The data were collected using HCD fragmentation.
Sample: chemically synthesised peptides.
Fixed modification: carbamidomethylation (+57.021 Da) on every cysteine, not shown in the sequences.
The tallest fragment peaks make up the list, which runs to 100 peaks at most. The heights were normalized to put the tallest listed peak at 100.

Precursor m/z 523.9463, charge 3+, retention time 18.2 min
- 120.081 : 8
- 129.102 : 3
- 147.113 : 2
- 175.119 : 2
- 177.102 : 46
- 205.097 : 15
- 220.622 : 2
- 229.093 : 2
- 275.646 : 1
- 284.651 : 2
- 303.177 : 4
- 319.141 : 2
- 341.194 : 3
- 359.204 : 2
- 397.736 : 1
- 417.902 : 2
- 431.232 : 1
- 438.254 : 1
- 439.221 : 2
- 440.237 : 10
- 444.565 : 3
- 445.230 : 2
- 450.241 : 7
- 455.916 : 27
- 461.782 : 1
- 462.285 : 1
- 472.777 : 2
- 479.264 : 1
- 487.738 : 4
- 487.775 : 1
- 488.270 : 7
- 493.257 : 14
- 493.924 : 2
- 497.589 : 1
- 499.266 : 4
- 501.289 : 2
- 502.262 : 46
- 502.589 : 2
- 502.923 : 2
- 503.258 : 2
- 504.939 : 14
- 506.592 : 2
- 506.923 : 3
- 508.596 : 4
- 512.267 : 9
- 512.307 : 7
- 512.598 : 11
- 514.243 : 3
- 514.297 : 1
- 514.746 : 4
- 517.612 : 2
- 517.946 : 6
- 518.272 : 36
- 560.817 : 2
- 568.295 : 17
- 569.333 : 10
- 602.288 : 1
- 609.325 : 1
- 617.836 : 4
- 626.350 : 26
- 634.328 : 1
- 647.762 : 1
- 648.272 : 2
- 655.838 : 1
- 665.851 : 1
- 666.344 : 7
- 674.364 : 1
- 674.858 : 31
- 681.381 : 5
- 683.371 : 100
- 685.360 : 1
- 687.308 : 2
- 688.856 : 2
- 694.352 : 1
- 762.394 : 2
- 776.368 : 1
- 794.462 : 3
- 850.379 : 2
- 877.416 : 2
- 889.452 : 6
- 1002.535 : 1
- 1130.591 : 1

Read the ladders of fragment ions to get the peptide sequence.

The neutral mass calculated from the precursor m/z 523.9463 and charge 3+ is 1568.817 Da.

The y ladder begins at 19.018 (water plus a proton) and is read from the C-terminus:
y1 175.119: +156.101 = R
y2 303.177: +128.058 = Q
y3 440.237: +137.060 = H
y4 568.295: +128.058 = Q
y5 681.381: +113.086 = L/I
y6 794.462: +113.081 = L/I
Gap from the last y ion to MH+: 775.36 = a stretch that the mass alone does not identify

b fragments, read from the N-terminus, starting with one proton (1.007):
b2 205.097: +204.090 = possibly F + G
b3 319.141: +114.044 = N
b? 648.272: +329.131 = a stretch that the mass alone does not identify
b? 776.368: +128.096 = K
b? 889.452: +113.084 = L/I
b? 1002.535: +113.083 = L/I
b? 1130.591: +128.056 = Q
Taking water and the last b ion from MH+ leaves 421.22 = a stretch that the mass alone does not identify

These singly charged ions give only part of the sequence: [204.090]N[329.131]KLLQHQR. I and L are not distinguished.

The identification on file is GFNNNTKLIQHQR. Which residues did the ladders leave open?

- GF: calculated 204.090, observed 204.090
- NNT: calculated 329.134, observed 329.131
Whole peptide: calculated 1568.817 Da, measured 1568.817.

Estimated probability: 0.99
Assigned peaks: 120.081 Imm-F | 175.119 y1 | 177.102 a2 | 205.097 b2 | 220.622 y3++ | 229.093 int(NN) | 284.651 y4++ | 303.177 y2 | 319.141 b3 | 341.194 y5++ | 397.736 y6++ | 417.902 y10+++ | 440.237 y3 | 445.230 b8++ | 455.916 y11+++ | 461.782 y7++ | 462.285 y7++ M+1 | 493.257 b9-NH3++ | 504.939 y12+++ | 512.307 y8++ | 517.946 precursor-H2O+++ | 518.272 precursor-NH3+++ | 560.817 y9-NH3++ | 568.295 y4 | 569.333 y9++ | 617.836 y10-NH3++ | 626.350 y10++ | 634.328 b11++ | 648.272 b6 | 674.364 y11-H2O++ | 674.858 y11-NH3++ | 681.381 y5 | 683.371 y11++ | 776.368 b7 | 794.462 y6 | 889.452 b8 | 1002.535 b9 | 1130.591 b10